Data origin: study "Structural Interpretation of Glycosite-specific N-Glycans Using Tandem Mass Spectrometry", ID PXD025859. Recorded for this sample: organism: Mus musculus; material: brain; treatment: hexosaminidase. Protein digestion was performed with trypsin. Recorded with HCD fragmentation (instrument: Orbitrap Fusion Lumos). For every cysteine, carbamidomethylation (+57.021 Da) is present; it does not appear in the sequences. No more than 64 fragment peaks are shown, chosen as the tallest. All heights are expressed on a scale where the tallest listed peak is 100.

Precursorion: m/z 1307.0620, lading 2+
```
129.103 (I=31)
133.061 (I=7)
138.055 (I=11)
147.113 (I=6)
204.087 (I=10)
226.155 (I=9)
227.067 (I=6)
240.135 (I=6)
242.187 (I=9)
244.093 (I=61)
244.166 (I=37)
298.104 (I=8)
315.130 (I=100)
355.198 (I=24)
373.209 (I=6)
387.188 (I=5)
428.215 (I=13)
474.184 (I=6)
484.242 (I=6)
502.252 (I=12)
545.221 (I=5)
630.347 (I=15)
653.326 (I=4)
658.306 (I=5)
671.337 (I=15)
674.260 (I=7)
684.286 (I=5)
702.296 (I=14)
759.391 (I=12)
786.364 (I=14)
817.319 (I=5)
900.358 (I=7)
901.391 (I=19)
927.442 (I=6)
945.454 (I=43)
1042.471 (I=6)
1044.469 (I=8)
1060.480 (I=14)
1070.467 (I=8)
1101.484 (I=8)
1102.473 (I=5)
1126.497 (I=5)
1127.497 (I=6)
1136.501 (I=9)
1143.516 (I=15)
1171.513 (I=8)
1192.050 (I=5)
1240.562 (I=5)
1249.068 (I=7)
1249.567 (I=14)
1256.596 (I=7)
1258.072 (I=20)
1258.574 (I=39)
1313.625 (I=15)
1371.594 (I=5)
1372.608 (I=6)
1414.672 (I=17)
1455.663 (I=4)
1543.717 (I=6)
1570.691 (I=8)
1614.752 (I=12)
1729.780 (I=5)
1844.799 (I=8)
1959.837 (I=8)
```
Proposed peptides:
  DQALKDDDAETGLT[Phospho]DGEEKEEPK, 98%
Share of listed intensity explained: 80%; Bonds covered: 14 of 22; Measured neutral mass: 2612.109 Da; Stretches of unproven order: D1-Q2, K5-D6, A9-T14, G16-E17
Fragment ions:
m/z 147.113: y1 +K
m/z 244.166: y2 +P
m/z 373.209: y3 +E
m/z 502.252: y4 +E
m/z 630.347: y5 +K
m/z 759.391: y6 +E
m/z 945.454: y8 +GE
m/z 1060.480: y9 +D
m/z 244.093: b2 +DQ
m/z 315.130: b3 +A
m/z 428.215: b4 +L
m/z 671.337: b6 +KD
m/z 786.364: b7 +D
m/z 901.391: b8 +D
m/z 129.103: y1-H2O
m/z 226.155: y2-H2O
m/z 355.198: y3-H2O
m/z 484.242: y4-H2O
m/z 927.442: y8-H2O
m/z 1042.471: y9-H2O
m/z 1143.516: y10-H3PO4
m/z 1256.596: y11-H3PO4
m/z 1313.625: y12-H3PO4
m/z 1414.672: y13-H3PO4
m/z 1543.717: y14-H3PO4
m/z 1614.752: y15-H3PO4
m/z 1729.780: y16-H3PO4
m/z 1844.799: y17-H3PO4
m/z 1959.837: y18-H3PO4
m/z 1044.469: y19-H3PO4++
m/z 227.067: b2-NH3
m/z 298.104: b3-NH3
m/z 653.326: b6-H2O
m/z 1455.663: b14-H3PO4
m/z 1570.691: b15-H3PO4
m/z 1136.501: b21-H3PO4++
m/z 1258.072: precursor-H3PO4++
m/z 242.187: internal LK
m/z 387.188: internal EEK
m/z 474.184: internal KDDD
m/z 1258.574: precursor-H3PO4++ isotope